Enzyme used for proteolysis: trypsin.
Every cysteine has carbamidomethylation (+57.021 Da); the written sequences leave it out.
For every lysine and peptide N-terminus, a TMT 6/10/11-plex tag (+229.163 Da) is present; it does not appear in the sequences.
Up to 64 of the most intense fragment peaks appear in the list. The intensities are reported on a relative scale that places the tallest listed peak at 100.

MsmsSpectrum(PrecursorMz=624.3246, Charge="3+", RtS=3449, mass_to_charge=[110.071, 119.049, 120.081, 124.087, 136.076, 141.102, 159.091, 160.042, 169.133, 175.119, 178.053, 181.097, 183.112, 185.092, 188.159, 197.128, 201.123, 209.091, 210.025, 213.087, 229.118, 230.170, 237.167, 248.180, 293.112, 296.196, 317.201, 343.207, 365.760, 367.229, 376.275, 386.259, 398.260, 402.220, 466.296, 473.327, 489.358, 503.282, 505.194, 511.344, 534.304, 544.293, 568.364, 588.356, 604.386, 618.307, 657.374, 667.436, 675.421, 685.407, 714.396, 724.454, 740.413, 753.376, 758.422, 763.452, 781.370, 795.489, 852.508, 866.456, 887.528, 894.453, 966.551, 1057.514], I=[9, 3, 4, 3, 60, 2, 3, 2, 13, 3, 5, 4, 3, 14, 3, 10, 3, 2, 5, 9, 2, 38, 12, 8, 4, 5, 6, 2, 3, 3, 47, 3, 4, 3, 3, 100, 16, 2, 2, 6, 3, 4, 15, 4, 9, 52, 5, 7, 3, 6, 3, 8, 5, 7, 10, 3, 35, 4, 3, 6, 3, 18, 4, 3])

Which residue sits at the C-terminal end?
Lysine, symbol K.

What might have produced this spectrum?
{"SWDYLYEPDPK": "very high"}

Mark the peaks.
y1 +K (376.275), y2 +P (473.327), y2^2+ (237.167), y3 +D (588.356), y4 +P (685.407), y4^2+ (343.207), b1 +S (317.201), b2 +W (503.282), b3 +D (618.307), b4 +Y (781.370), b5 +L (894.453), b6 +Y (1057.514), a4 (753.376), a5 (866.456), int. PD-CO (185.092), int. PD (213.087), int. YE (293.112), int. YEPD (505.194), imm Y (136.076), imm W (159.091), tag ion (230.170)

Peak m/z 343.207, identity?
Identity of m/z 343.207: y4^2+ - the last 4 residues (PDPK), charge 2+.

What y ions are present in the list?
y1, y2, y3 and y4.